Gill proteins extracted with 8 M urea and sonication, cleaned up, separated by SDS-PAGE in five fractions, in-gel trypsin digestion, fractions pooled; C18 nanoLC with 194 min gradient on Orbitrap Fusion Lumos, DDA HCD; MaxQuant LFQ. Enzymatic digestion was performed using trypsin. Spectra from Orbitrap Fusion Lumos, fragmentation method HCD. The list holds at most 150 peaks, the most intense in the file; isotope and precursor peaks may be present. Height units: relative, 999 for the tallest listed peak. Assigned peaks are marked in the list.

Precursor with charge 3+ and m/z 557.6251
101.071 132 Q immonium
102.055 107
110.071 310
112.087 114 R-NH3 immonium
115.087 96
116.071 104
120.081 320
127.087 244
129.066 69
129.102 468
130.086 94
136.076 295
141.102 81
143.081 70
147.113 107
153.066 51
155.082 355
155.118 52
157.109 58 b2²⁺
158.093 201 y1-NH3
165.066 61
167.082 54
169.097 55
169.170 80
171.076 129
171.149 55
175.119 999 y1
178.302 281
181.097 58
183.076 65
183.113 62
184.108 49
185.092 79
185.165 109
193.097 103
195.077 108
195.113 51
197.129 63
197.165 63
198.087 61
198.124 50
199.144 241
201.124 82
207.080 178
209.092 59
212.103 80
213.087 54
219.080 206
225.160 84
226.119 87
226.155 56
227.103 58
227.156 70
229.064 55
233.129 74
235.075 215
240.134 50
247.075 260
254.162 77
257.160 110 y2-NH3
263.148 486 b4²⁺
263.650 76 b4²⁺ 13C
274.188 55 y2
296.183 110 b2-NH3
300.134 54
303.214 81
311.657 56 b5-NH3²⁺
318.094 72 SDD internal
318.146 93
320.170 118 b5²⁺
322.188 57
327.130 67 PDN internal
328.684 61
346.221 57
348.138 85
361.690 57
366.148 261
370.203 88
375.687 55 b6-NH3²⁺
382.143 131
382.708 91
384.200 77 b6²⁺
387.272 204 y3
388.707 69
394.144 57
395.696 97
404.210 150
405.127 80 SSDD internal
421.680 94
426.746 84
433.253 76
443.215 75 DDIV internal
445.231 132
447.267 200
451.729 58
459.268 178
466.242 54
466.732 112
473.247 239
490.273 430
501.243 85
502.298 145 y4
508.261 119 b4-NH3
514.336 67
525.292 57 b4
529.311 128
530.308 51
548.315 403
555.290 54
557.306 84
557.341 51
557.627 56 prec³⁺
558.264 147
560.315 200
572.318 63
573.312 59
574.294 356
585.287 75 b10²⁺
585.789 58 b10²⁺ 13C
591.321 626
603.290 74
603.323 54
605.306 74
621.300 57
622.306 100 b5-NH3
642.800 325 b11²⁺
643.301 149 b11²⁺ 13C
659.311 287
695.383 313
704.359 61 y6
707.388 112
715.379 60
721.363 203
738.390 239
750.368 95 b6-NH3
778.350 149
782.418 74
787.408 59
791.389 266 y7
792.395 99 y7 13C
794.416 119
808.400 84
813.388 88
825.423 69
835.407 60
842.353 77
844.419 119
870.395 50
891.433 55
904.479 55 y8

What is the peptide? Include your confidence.
RRPDNQISSDDIVR, 99%

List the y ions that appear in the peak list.
y1, y2, y3, y4, y6, y7 and y8.

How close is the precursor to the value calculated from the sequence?
Taking 557.6238 as the calculated m/z, the error equals +2.3 ppm.

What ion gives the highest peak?
The peak at m/z 175.119 is the ion y1, which here means the last residue (R), charge 1+.

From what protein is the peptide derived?
Vacuolar-sorting protein SNF8 (O3P69_015221, A0AAW0T570), residues 131 to 144.